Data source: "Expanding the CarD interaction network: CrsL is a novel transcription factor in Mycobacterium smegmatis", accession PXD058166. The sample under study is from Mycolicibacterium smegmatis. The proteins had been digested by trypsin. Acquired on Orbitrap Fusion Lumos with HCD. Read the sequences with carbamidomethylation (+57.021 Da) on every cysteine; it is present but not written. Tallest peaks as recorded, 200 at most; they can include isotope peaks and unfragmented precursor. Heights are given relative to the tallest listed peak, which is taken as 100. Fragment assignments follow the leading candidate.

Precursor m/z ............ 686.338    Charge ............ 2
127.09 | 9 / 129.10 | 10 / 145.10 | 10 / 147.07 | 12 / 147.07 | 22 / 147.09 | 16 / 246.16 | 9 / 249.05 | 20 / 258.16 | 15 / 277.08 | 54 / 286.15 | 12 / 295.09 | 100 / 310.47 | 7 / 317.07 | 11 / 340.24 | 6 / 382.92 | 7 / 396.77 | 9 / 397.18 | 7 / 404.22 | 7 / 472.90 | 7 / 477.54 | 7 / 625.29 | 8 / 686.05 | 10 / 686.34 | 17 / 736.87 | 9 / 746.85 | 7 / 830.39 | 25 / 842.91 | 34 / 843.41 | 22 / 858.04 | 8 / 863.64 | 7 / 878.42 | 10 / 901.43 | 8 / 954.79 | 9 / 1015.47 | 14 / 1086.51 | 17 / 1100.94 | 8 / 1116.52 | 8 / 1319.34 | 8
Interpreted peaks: 246.16 is y2; 258.16 is a2; 286.15 is b2; 830.39 is y8; 901.43 is y9; 1015.47 is y10; 1086.51 is y11
Peptide call: VWANAGSPEVDAR
Confidence in the match: 90%
PTMs: none | Molecular formula: C59H90N18O20 | Monoisotopic mass: 1370.6579 Da | Bonds covered: 5 of 12 | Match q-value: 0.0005 | Organism: Mycolicibacterium smegmatis | Observed mass: 1370.661 Da | Stretches of unproven order: V1-W2, G6-D11, A12-R13